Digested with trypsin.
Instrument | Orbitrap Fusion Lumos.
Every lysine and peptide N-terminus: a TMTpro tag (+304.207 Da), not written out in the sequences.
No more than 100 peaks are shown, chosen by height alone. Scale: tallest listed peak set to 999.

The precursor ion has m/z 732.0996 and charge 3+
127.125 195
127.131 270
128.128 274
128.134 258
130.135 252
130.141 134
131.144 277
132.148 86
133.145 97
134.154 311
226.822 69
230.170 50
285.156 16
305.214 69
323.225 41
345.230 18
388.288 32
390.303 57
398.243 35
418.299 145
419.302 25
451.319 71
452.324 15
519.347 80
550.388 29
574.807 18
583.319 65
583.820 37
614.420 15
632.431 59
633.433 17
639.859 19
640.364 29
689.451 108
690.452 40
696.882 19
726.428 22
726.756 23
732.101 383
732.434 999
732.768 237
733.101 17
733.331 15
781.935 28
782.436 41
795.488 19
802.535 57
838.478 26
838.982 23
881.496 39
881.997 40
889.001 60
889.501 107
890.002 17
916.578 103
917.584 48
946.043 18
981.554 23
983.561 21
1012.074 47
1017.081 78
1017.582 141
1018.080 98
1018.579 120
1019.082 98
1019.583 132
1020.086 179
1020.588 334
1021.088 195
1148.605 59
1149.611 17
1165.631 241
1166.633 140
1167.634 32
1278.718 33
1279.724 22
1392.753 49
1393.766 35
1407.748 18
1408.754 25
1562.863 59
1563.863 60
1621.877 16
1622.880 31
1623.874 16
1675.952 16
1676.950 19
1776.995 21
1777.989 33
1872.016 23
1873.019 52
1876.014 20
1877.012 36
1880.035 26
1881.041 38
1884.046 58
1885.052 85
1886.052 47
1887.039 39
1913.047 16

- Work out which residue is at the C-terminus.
  Residue: lysine (K).

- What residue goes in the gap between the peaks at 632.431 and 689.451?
  The gap is 57.020, which matches glycine (G), residue mass 57.021.

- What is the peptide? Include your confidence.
  ITIGLNLPSGEMGRK
How sure: 0.99

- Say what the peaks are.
  732.101 → p 3+
134.154 → reporter
131.144 → reporter
128.128 → reporter
127.131 → reporter
128.134 → reporter
130.135 → reporter
1165.631 → y8
127.125 → reporter
418.299 → b1
1166.633 → y8 isotope
130.141 → reporter
689.451 → b4
889.501 → y14 2+ isotope
916.578 → b6
133.145 → reporter
132.148 → reporter
519.347 → b2
451.319 → y1
305.214 → intact tag
583.319 → y8 2+
1563.863 → y12 isotope
889.001 → y14 2+
632.431 → b3
1148.605 → y8-NH3
1562.863 → y12
390.303 → a1
802.535 → b5
1392.753 → y10
917.584 → b6 isotope
782.436 → y12 2+ isotope
690.452 → b4 isotope
583.820 → y8 2+ isotope
1393.766 → y10 isotope
398.243 → y4 2+
1278.718 → y9
1777.989 → y14 isotope
1167.634 → y8 2nd isotope
640.364 → y9 2+ isotope
781.935 → y12 2+
838.478 → y13 2+
419.302 → b1 isotope
838.982 → y13 2+ isotope
726.756 → p-NH3 3+ isotope
981.554 → y6
1279.724 → y9 isotope
726.428 → p-NH3 3+
1776.995 → y14
696.882 → y10 2+
1676.950 → y13 isotope
639.859 → y9 2+
795.488 → y4
574.807 → y8-NH3 2+
890.002 → y14 2+ 2nd isotope
1149.611 → y8-NH3 isotope
633.433 → b3 isotope
1675.952 → y13
285.156 → internal GLN
614.420 → b3-H2O
452.324 → y1 isotope